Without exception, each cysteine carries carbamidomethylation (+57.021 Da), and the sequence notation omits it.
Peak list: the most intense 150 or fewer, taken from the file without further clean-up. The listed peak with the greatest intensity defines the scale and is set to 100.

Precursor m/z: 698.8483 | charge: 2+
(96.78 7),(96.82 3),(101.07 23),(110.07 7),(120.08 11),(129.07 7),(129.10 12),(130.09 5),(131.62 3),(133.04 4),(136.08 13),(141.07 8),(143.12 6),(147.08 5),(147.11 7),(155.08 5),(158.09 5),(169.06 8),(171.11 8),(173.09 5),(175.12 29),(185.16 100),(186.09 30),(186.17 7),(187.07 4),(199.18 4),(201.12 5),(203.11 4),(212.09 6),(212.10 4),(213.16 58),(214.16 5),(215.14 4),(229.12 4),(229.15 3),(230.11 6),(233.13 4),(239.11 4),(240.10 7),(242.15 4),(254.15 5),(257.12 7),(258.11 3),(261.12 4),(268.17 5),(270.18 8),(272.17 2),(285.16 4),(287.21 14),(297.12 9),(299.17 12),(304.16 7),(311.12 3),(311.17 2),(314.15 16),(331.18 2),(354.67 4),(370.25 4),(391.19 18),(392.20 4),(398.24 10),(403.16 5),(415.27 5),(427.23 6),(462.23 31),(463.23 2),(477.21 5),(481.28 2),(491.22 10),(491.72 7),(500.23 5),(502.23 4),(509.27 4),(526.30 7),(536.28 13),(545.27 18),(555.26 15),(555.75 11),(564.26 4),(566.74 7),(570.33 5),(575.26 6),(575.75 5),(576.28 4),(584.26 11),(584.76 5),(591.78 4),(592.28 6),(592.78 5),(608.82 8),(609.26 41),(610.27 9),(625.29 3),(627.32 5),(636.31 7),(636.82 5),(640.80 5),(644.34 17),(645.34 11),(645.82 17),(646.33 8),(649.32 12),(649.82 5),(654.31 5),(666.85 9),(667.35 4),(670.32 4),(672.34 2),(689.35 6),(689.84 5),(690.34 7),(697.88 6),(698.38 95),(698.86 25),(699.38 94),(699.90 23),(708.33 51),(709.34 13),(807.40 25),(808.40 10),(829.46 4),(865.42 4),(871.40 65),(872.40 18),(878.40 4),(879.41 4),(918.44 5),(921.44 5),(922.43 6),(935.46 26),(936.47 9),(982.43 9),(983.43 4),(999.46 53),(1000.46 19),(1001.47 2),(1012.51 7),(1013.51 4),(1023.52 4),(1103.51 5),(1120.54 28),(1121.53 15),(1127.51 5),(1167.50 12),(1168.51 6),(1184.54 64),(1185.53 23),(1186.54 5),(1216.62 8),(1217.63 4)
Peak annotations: immonium Q at 101.07 | immonium Y at 136.08 | int LG-CO at 143.12 | y1-NH3 at 158.09 | int LG at 171.11 | y1 at 175.12 | a2 at 185.16 | int GQ at 186.09 | a2 isotope at 186.17 | b2 at 213.16 | b2 isotope at 214.16 | int IM[+15.9949] at 261.12 | b3 at 270.18 | int LGQ at 299.17 | y2 at 304.16 | a4 at 370.25 | y3 at 391.19 | y3 isotope at 392.20 | b4 at 398.24 | y4 at 462.23 | y4 isotope at 463.23 | y8-H2O^2 at 491.22 | y8-H2O^2 isotope at 491.72 | y8^2 at 500.23 | y5-CH4SO at 545.27 | y9-H2O^2 at 555.26 | y9-H2O^2 isotope at 555.75 | y9^2 at 564.26 | y10-NH3^2 at 584.26 | y10-NH3^2 isotope at 584.76 | y5 at 609.26 | y5 isotope at 610.27 | y11-NH3^2 at 640.80 | y11^2 at 649.32 | y11^2 isotope at 649.82 | parent-CH4SO^2 at 666.85 | parent-CH4SO^2 isotope at 667.35 | parent-NH3^2 at 690.34 | b8-NH3 at 918.44 | b8 at 935.46 | y8-NH3 at 982.43 | y8-NH3 isotope at 983.43 | y8 at 999.46 | y8 isotope at 1000.46 | y8 2nd isotope at 1001.47 | y10-CH4SO at 1120.54 | y10-CH4SO isotope at 1121.53 | y9 at 1127.51 | y10-NH3 at 1167.50 | y10-NH3 isotope at 1168.51 | y10 at 1184.54 | y10 isotope at 1185.53 | y10 2nd isotope at 1186.54
First choice: VLGQNYIM[+15.9949]ASER (confidence 0.70)
Observed mass: 1395.682 Da

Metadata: The digestion used trypsin. Recorded with HCD fragmentation (instrument: Q Exactive).